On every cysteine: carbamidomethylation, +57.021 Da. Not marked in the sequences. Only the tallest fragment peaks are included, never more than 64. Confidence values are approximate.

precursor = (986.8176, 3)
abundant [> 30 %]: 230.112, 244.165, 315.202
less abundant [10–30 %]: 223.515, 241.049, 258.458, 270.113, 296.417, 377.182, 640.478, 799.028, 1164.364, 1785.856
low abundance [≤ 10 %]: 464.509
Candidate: TQFYGALDHRPVHEVEQEKTYDAPK (possible)
Observed mass: 2957.431 Da
Annotated peaks: 230.112 (b2+), 244.165 (y2+), 315.202 (y3+), 377.182 (b3+)

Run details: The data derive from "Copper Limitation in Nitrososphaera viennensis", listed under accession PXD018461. This sample is of Nitrososphaera viennensis EN76 origin. The sample: strain: EN76; material: cells; treatment: copper limitation (TETA chelator); time: 13 days; extract: TRIzol protein extract. The protein sample was treated with trypsin for digestion. Acquisition was done on Q Exactive Plus. Fragment m/z values are singly charged equivalents where a charge could be assigned, and as recorded otherwise.